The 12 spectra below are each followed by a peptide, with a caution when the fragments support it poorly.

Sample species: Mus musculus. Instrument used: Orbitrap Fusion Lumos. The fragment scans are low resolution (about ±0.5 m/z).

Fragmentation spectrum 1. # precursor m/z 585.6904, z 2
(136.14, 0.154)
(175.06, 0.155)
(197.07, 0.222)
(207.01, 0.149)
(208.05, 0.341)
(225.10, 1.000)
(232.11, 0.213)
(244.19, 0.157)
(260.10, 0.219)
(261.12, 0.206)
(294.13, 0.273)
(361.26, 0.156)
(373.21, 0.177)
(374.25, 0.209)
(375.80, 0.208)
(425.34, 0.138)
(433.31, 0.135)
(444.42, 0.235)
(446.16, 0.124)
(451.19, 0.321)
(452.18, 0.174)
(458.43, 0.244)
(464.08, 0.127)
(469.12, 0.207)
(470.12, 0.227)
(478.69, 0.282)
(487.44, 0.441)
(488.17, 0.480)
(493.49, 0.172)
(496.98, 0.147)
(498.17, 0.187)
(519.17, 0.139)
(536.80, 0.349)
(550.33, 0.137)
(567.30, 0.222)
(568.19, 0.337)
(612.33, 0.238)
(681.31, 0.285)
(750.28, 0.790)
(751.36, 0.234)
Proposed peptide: SHS[Phospho]S[Phospho]GGHEGR (secure)
Mods: phosphorylation on S3 and phosphorylation on S4
Formula: C38H61N17O22P2
Theoretical neutral mass: 1169.3652 Da
Precursor mass error: +0.9 ppm
Intensity explained: 32%
Source protein: C-Jun-amino-terminal kinase-interacting protein 2 (Mapk8ip2, Q9ERE9)
Order taken from the database: S1-H2
Ions assigned: 175.06 (y1+), 232.11 (y2+), 361.26 (y3+), 498.17 (y4+), 612.33 (y6+), 225.10 (b2+), 681.31 (y7-H3PO4+), 207.01 (b2-H2O+), 294.13 (b3-H3PO4+), 197.07 (a2+), 536.80 (p-H3PO4++)

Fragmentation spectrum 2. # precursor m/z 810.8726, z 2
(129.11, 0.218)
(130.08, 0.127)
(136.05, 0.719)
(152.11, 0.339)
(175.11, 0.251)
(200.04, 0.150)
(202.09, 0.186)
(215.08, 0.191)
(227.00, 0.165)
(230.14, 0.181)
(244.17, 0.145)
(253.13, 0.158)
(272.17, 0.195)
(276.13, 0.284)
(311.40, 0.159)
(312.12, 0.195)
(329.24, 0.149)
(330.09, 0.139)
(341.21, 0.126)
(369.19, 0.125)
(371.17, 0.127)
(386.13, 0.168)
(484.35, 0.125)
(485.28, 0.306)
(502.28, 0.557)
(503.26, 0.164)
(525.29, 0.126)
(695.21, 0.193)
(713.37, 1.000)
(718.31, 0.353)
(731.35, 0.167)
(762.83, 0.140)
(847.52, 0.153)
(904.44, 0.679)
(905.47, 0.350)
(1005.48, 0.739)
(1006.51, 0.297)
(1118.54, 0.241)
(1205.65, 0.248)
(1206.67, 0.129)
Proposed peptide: GATS[Phospho]QAGAPPSLSSGPR (favoured) / GATSQAGAPPS[Phospho]LSSGPR (outside chance) / GATSQAGAPPSLSS[Phospho]GPR (outside chance) / GATSQAGAPPSLS[Phospho]SGPR (outside chance)
Source protein: Protein phosphatase 1 regulatory subunit 26 (Ppp1r26, Q6A025)
Ions assigned, assuming the first: 175.11 (y1+), 272.17 (y2+), 329.24 (y3+), 503.26 (y5+), 129.11 (b2+), 230.14 (b3+), 525.29 (b5+), 1005.48 (b11+), 1118.54 (b12+), 1205.65 (b13+), 312.12 (y3-NH3+), 202.09 (a3+), 369.19 (a4+), 1006.51 (b11+ iso1)

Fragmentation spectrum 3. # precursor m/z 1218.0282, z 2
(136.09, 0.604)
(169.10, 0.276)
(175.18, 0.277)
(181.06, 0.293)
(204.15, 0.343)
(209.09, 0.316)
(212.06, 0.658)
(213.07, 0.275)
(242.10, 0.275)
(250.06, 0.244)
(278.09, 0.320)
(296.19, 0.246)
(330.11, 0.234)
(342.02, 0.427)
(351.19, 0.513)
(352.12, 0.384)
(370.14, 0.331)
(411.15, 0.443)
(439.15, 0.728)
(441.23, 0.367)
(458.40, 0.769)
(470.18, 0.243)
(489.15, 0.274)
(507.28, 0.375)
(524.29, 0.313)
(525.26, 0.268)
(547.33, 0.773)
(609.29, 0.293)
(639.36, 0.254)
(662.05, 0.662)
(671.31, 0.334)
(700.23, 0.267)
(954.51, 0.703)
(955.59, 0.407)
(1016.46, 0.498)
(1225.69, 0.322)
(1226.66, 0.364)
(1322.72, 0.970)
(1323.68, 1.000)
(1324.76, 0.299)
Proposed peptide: unknown

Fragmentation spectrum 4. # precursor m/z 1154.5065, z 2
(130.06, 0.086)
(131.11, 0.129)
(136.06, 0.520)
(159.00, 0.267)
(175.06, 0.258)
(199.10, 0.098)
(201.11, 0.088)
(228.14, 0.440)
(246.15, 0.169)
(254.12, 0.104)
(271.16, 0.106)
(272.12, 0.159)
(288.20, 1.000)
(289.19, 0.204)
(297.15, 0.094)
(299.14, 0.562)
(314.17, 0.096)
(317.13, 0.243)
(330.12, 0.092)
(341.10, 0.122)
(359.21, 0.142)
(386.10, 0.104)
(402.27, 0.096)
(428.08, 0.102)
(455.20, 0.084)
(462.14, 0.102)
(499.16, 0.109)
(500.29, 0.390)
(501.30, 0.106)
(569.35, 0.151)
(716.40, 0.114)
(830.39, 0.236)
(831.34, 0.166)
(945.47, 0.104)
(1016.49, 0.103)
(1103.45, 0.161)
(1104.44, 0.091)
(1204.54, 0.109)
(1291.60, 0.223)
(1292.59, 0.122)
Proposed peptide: SASAISSDSISTSADNFS[Phospho]PDLR (secure)
Mods: phosphorylation on S18
Formula: C91H147N26O42P
Theoretical neutral mass: 2306.9904 Da
Precursor mass error: +3.5 ppm
Intensity explained: 70%
Source protein: Phosphatidylinositol-3,5-bisphosphate 3-phosphatase MTMR2 (Mtmr2, Q9Z2D1)
Order taken from the database: S1-A2, I5-S18, P19-D20
Ions assigned: 175.06 (y1+), 288.20 (y2+), 500.29 (y4+), 159.00 (b2+), 246.15 (b3+), 317.13 (b4+), 271.16 (y2-NH3+), 386.10 (y3-NH3+), 569.35 (y5-H3PO4+), 716.40 (y6-H3PO4+), 830.39 (y7-H3PO4+), 945.47 (y8-H3PO4+), 1016.49 (y9-H3PO4+), 1103.45 (y10-H3PO4+), 1204.54 (y11-H3PO4+), 1291.60 (y12-H3PO4+), 228.14 (b3-H2O+), 299.14 (b4-H2O+), 499.16 (b6-H2O+), 131.11 (a2+), 402.27 (a5+), 501.30 (y4+ iso1), 1104.44 (y10-H3PO4+ iso1), 1292.59 (y12-H3PO4+ iso1)

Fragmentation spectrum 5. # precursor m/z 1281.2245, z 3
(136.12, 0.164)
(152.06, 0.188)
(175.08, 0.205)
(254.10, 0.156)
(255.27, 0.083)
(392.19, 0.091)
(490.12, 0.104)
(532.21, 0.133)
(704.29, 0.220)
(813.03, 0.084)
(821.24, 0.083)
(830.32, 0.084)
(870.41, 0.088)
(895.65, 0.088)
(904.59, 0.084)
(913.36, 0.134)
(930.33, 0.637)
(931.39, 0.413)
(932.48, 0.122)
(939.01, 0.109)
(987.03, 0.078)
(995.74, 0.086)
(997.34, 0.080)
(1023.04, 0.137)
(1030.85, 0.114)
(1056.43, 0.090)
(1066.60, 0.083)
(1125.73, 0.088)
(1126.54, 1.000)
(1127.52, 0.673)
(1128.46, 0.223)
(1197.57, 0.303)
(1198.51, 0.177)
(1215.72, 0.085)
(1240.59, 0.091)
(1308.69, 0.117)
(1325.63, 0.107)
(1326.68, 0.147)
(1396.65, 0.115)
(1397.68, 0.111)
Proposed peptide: unknown

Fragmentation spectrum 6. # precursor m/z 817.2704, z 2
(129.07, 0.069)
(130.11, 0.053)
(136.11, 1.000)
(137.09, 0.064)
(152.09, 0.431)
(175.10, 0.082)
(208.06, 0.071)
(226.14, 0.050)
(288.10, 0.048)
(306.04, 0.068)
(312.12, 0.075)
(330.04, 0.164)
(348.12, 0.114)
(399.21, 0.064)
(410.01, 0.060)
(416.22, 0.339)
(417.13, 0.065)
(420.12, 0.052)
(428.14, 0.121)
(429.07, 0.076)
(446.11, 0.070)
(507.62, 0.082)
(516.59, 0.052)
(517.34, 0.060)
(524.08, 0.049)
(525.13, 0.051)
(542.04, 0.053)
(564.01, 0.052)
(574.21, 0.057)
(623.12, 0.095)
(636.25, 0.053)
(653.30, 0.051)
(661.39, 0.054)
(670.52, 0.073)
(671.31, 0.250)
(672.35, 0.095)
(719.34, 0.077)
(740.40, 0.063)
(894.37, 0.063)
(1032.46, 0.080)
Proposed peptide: not identified

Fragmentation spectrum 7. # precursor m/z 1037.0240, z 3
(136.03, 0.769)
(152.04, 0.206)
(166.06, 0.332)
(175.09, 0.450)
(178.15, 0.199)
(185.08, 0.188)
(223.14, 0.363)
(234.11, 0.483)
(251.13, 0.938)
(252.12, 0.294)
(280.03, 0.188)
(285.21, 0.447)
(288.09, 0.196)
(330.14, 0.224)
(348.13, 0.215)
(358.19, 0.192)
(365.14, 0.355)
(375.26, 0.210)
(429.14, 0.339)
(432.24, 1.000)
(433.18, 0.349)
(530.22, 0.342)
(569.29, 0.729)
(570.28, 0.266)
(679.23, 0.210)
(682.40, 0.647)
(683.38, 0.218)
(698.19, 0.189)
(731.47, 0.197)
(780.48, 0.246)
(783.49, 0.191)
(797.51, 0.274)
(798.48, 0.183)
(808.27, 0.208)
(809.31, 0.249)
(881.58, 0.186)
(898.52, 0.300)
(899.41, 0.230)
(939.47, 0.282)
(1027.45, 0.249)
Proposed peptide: LHNENAEMDS[Phospho]DS[Phospho]SS[Phospho]S[Phospho]GTETDLHGSLR (outside chance) / LHNENAEMDS[Phospho]DSS[Phospho]S[Phospho]S[Phospho]GTETDLHGSLR (outside chance) / LHNENAEMDS[Phospho]DS[Phospho]S[Phospho]S[Phospho]SGTETDLHGSLR (outside chance) / LHNENAEMDS[Phospho]DS[Phospho]S[Phospho]SS[Phospho]GTETDLHGSLR (outside chance)
Ions assigned, assuming the first: 175.09 (y1+), 288.09 (y2+), 375.26 (y3+), 432.24 (y4+), 569.29 (y5+), 285.21 (y5++), 682.40 (y6+), 797.51 (y7+), 898.52 (y8+), 1027.45 (y9+), 251.13 (b2+), 365.14 (b3+), 679.23 (b6+), 808.27 (b7+), 939.47 (b8+), 358.19 (y3-NH3+), 348.13 (b3-NH3+), 223.14 (a2+), 433.18 (y4+ iso1), 570.28 (y5+ iso1), 683.38 (y6+ iso1), 798.48 (y7+ iso1)

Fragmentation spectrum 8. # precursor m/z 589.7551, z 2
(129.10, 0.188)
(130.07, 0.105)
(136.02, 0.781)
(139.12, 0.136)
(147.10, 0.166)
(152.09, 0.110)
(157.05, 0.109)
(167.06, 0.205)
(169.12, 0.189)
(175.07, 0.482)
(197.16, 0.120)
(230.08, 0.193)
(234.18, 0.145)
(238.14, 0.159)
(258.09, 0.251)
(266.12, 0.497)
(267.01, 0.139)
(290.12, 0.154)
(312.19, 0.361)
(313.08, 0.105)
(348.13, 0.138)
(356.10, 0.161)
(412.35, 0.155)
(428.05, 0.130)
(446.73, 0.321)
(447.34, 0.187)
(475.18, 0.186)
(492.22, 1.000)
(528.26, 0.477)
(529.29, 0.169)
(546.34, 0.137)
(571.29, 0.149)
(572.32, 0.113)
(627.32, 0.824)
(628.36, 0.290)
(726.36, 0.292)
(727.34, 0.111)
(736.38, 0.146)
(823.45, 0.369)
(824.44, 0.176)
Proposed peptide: GMS[Phospho]PVVSEHR (secure)
Mods: phosphorylation on S3
Formula: C45H76N15O18PS
Theoretical neutral mass: 1177.4951 Da
Precursor mass error: +0.5 ppm
Intensity explained: 45%
Source protein: Ataxin-2 (Atxn2, O70305)
Order taken from the database: G1-S3, S7-E8
Ions assigned: 175.07 (y1+), 312.19 (y2+), 528.26 (y4+), 627.32 (y5+), 726.36 (y6+), 823.45 (y7+), 412.35 (y7++), 356.10 (b3+), 157.05 (y1-H2O+), 446.73 (y8-H3PO4++), 258.09 (b3-H3PO4+), 529.29 (y4+ iso1), 628.36 (y5+ iso1), 727.34 (y6+ iso1), 824.44 (y7+ iso1)

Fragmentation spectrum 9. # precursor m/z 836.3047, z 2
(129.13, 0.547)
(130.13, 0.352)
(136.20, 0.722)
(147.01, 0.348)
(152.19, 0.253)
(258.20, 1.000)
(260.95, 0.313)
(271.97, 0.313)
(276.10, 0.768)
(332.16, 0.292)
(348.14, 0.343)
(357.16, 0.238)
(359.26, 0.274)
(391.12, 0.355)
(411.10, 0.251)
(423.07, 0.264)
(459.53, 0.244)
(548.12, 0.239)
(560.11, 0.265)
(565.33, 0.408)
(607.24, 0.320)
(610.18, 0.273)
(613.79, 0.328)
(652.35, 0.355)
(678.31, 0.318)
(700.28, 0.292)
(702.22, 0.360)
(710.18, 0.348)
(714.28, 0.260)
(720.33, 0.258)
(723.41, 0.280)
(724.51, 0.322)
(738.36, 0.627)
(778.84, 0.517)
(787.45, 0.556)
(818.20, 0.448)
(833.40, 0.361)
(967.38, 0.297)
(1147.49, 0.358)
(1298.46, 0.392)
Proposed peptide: KDDSHS[Phospho]AEDSEDEK (uncertain) / KDDS[Phospho]HSAEDSEDEK (uncertain) / KDDSHSAEDS[Phospho]EDEK (outside chance)
Source protein: Nuclear ubiquitous casein and cyclin-dependent kinase substrate 1 (Nucks1, Q80XU3)
Ions assigned, assuming the first: 147.01 (y1+), 276.10 (y2+), 391.12 (y3+), 607.24 (y5+), 613.79 (y10++), 359.26 (b3+), 411.10 (b7++), 129.13 (y1-H2O+), 652.35 (b6-H3PO4+), 967.38 (b9-H3PO4+), 1298.46 (b12-H3PO4+), 714.28 (b13-H3PO4++), 723.41 (y13-H3PO4++ or b7-H3PO4+), 787.45 (p-H3PO4++)

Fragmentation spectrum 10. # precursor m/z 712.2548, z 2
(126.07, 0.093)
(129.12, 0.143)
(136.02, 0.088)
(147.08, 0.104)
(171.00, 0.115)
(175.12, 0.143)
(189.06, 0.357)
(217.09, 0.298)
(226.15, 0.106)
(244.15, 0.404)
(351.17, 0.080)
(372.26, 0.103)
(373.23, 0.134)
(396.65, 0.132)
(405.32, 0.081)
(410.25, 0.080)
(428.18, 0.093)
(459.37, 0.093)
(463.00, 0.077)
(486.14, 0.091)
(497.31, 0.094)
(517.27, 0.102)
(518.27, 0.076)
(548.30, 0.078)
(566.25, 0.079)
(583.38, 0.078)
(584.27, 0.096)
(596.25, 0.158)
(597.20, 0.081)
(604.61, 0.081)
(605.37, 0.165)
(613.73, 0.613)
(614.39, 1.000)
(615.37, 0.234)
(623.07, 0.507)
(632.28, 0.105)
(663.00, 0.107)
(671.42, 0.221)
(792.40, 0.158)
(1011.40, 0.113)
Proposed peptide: SES[Phospho]DSS[Phospho]PDSKPK (uncertain) / SESDS[Phospho]S[Phospho]PDSKPK (outside chance) / SES[Phospho]DS[Phospho]SPDSKPK (outside chance) / S[Phospho]ESDSS[Phospho]PDSKPK (outside chance)
Source protein: Serine/arginine repetitive matrix protein 2 (Srrm2, Q8BTI8)
Ions assigned, assuming the first: 147.08 (y1+), 244.15 (y2+), 372.26 (y3+), 459.37 (y4+), 671.42 (y6+), 217.09 (b2+), 129.12 (y1-H2O+), 226.15 (y2-H2O+), 189.06 (a2+)

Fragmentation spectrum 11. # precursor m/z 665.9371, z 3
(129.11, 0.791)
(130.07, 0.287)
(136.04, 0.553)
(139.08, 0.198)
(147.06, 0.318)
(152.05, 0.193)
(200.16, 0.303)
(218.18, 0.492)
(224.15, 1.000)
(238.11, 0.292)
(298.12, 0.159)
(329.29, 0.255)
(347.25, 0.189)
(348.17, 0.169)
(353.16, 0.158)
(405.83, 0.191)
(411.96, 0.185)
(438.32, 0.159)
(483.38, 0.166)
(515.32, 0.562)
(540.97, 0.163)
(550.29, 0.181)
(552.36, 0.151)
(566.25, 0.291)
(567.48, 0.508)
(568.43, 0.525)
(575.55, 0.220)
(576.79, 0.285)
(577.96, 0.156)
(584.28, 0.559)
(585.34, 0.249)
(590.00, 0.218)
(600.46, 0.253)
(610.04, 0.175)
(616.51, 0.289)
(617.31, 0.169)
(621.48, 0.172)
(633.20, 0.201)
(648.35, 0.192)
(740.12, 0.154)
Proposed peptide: S[Phospho]PGEAKS[Phospho]PAEAKS[Phospho]PAEAK at M+1 (secure)
Mods: phosphorylation on S1, phosphorylation on S7 and phosphorylation on S13
Formula: C74H126N21O37P3
Theoretical neutral mass: 1993.7836 Da
Intensity explained: 43%
Source protein: Neurofilament heavy polypeptide (Nefh, P19246)
Order taken from the database: S1-S7, P8-S13, P14-A15
Ions assigned: 147.06 (y1+), 218.18 (y2+), 347.25 (y3+), 515.32 (y5+), 590.00 (y11++), 129.11 (y1-H2O+), 200.16 (y2-H2O+), 224.15 (b3-H3PO4+), 353.16 (b4-H3PO4+), 552.36 (b6-H3PO4+), 648.35 (b12-H2O++), 540.97 (y11-H3PO4++ or y10++), 584.28 (y6-H3PO4+ or b11-H2O++)

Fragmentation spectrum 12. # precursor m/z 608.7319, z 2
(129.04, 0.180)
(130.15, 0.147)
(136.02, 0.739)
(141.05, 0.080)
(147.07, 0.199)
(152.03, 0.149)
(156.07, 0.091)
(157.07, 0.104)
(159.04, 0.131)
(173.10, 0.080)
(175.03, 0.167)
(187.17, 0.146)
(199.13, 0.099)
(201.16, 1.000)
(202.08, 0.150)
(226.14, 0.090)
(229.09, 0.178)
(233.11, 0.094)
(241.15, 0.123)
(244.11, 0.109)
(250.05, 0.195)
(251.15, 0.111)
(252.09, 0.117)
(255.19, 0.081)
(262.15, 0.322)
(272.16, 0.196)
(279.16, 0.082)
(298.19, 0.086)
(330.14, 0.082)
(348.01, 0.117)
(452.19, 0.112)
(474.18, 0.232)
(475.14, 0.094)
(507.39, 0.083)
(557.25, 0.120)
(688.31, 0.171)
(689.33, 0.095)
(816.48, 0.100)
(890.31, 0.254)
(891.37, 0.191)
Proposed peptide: DISDMT[Phospho]PDSR (probable)
Mods: phosphorylation on T6
Formula: C44H74N13O23PS
Theoretical neutral mass: 1215.4479 Da
Precursor mass error: +1.1 ppm
Intensity explained: 43%
Source protein: Trafficking protein particle complex subunit 12 (Trappc12, Q8K2L8)
Order taken from the database: D1-I2, S3-T6, P7-D8
Ions assigned: 175.03 (y1+), 262.15 (y2+), 474.18 (y4+), 229.09 (b2+), 157.07 (y1-H2O+), 244.11 (y2-H2O+), 557.25 (y5-H3PO4+), 688.31 (y6-H3PO4+), 890.31 (y8-H3PO4+), 298.19 (b3-H2O+), 201.16 (a2+), 475.14 (y4+ iso1), 689.33 (y6-H3PO4+ iso1)